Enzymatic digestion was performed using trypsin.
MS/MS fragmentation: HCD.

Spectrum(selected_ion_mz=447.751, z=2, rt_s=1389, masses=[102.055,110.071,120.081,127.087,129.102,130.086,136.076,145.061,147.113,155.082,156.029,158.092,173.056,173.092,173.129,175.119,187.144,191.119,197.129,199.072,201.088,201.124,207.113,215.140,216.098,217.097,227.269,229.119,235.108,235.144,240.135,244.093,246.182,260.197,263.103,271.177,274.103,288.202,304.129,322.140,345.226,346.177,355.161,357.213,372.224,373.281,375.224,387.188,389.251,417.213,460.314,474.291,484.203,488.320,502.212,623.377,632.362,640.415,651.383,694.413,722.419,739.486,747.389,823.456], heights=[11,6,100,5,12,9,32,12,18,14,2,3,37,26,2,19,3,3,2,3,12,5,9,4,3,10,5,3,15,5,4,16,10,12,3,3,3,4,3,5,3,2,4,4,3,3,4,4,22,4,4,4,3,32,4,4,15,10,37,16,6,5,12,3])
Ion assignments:
- 102.06: imm(E)
- 129.10: y_1-H2O
- 130.09: y_1-NH3
- 136.08: imm(Y)
- 147.11: y_1
- 173.09: a_2
- 201.09: b_2
- 260.20: y_2
- 304.13: int AYS-H2O
- 322.14: int AYS
- 373.28: y_3
- 460.31: y_4
- 623.38: y_5
- 694.41: y_6
- 823.46: y_7
Shortlist:
  AEAYSLLK [high]
Mods: none; Chemical formula: C41H67N9O13; Calculated mass: 893.4858 Da; Explained intensity: 25%; Bond coverage: 7 of 7; Measured neutral mass: 893.487 Da; Specificity: one end was not made by the enzyme; Residues whose order the peaks leave open: none